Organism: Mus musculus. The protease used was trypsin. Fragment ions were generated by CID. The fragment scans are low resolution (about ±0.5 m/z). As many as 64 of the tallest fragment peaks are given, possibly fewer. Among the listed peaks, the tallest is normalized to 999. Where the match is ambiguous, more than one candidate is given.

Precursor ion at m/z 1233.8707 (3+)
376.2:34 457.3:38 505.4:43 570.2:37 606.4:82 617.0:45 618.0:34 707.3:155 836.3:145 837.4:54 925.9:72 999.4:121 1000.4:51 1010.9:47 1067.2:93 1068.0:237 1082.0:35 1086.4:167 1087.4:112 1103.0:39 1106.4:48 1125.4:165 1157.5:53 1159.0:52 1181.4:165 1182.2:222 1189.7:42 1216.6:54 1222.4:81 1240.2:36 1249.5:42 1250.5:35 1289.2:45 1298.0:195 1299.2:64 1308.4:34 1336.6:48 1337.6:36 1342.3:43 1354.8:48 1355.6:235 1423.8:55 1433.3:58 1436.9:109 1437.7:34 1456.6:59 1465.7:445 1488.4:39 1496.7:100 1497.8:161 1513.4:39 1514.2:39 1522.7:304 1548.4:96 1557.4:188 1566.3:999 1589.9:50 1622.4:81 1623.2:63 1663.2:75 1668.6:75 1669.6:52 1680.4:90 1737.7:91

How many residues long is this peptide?
31 residues long.

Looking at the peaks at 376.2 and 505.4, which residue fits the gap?
The spacing of 129.2 matches glutamate (E), whose residue mass is 129.0.

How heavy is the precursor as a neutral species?
3698.590 Da, obtained as 3 × (m/z − 1.00728).

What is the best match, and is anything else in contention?
LLDDISNGYDDTEDGGHTLGDC[Carbamidomethyl]SYSYETTEK[TMT6plex], secure, 99%

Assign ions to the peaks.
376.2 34 y1
457.3 38 b4
505.4 43 y2
570.2 37 b5
606.4 82 y3
617.0 45 n/a
618.0 34 n/a
707.3 155 y4
836.3 145 y5
837.4 54 y5 iso1
925.9 72 n/a
999.4 121 y6
1000.4 51 y6 iso1
1010.9 47 n/a
1067.2 93 n/a
1068.0 237 y17^2+
1082.0 35 n/a
1086.4 167 y7
1087.4 112 y7 iso1
1103.0 39 n/a
1106.4 48 b10
1125.4 165 y18^2+
1157.5 53 n/a
1159.0 52 n/a
1181.4 165 n/a
1182.2 222 b22^2+
1189.7 42 y19^2+
1216.6 54 n/a
1222.4 81 n/a
1240.2 36 y20^2+
1249.5 42 y8
1250.5 35 y8 iso1
1289.2 45 n/a
1298.0 195 y21^2+
1299.2 64 n/a
1308.4 34 n/a
1336.6 48 y9
1337.6 36 y9 iso1
1342.3 43 n/a
1354.8 48 y22^2+
1355.6 235 n/a
1423.8 55 n/a
1433.3 58 n/a
1436.9 109 y23^2+
1437.7 34 n/a
1456.6 59 n/a
1465.7 445 n/a
1488.4 39 n/a
1496.7 100 y10
1497.8 161 n/a
1513.4 39 n/a
1514.2 39 n/a
1522.7 304 n/a
1548.4 96 b14-H2O
1557.4 188 n/a
1566.3 999 n/a
1589.9 50 n/a
1622.4 81 y27^2+
1623.2 63 n/a
1663.2 75 n/a
1668.6 75 y12
1669.6 52 y12 iso1
1680.4 90 b16
1737.7 91 y29^2+

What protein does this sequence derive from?
Microtubule-associated protein 1B (Map1b, P14873), residues 1979 to 2009.

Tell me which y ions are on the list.
y1, y2, y3, y4, y5, y6, y7, y8, y9, y10, y12, y17, y18, y19, y20, y21, y22, y23, y27 and y29.